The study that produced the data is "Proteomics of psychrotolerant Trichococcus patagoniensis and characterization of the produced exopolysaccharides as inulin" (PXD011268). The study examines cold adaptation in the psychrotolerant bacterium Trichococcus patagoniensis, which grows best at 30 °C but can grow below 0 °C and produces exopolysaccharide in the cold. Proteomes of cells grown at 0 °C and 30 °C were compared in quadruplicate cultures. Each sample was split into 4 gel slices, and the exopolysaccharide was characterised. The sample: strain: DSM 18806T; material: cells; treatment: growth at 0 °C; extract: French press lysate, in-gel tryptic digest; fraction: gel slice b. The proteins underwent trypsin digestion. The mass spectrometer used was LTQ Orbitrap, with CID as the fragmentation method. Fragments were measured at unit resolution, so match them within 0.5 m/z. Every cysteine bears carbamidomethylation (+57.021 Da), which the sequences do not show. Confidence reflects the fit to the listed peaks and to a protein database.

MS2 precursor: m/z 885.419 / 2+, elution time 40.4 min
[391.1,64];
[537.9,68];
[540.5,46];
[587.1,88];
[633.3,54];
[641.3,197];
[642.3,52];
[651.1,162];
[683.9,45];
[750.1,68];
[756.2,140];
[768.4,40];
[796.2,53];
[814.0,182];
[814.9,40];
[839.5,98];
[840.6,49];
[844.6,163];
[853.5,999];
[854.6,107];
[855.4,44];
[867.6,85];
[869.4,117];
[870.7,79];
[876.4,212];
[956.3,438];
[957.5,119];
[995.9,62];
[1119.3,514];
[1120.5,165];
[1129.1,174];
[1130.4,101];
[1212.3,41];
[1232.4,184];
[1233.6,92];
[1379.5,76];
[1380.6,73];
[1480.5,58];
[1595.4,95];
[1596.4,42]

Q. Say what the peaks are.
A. 641.3: y5 | 756.2: y6 | 869.4: y7 | 956.3: y8 | 1119.3: y9 | 1232.4: y10 | 1379.5: y11 | 391.1: b4 | 537.9: b5 | 651.1: b6 | 814.0: b7 | 1480.5: b13 | 1595.4: b14 | 796.2: b7-H2O | 1212.3: b11-H2O | 876.4: precursor-H2O^2 | 642.3: y5 iso1 | 814.9: b7 iso1 | 957.5: y8 iso1 | 1120.5: y9 iso1 | 1233.6: y10 iso1 | 1380.6: y11 iso1 | 1596.4: b14 iso1

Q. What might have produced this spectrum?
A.
1. M[+15.9949]GADFLYSLDTLHDR (99%)

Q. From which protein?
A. Elongation factor G (fusA, A0A2T5IP98), residues 141 to 155.